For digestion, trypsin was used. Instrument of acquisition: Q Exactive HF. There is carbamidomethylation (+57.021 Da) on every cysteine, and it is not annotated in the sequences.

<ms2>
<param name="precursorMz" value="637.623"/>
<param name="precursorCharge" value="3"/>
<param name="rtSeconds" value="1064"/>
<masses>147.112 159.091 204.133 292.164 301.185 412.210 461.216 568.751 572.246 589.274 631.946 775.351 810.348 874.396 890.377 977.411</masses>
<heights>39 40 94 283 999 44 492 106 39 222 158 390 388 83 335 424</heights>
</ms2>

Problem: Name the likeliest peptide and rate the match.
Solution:
1. YKKPECQSDWQCPGK: 0.99

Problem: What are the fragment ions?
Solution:
147.112,y1+
159.091,Imm-W
204.133,y2+
292.164,b2+
301.185,y3+
461.216,y4+
568.751,b9++
572.246,y5-NH3+
589.274,y5+
631.946,precursor-NH3+++
775.351,y6+
810.348,y13++
874.396,y14++
890.377,y7+
977.411,y8+

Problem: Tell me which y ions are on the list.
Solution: y1, y2, y3, y4, y5, y6, y7, y8, y13 and y14.

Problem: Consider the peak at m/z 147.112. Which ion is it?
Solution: Assignment for m/z 147.112: y1+, i.e. the last residue (K), charge 1+.

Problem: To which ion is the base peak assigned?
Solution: Peak at m/z 301.185, assigned y3+: the last 3 residues (PGK), charge 1+.